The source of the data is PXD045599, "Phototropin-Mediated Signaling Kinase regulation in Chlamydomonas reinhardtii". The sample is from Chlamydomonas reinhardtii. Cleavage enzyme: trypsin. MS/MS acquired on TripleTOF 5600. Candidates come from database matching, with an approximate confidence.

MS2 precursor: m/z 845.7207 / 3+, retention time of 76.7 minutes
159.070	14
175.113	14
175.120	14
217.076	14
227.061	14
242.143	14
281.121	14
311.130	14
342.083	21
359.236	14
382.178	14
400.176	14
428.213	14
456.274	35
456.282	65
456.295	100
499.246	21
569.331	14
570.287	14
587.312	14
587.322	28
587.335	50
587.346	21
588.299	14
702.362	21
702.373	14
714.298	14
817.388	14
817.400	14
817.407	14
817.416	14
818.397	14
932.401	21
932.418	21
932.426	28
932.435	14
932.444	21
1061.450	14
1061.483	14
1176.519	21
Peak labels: 456.295 is y4 | 587.335 is y5 | 499.246 is b6-18 | 702.362 is y6 | 932.418 is y8 | 175.120 is y1 | 359.236 is y3 | 400.176 is b5-18 | 570.287 is b7-18 | 588.299 is b7 | 817.388 is y7 | 1061.450 is y9
Proposed sequence: ASTSAVALLGEDDEDEDDDMPLAR
ID confidence: very likely, 90%
Modified residues: none
Elemental formula: C102H163N27O46S
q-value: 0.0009
Species: Chlamydomonas reinhardtii
Neutral mass: 2534.140 Da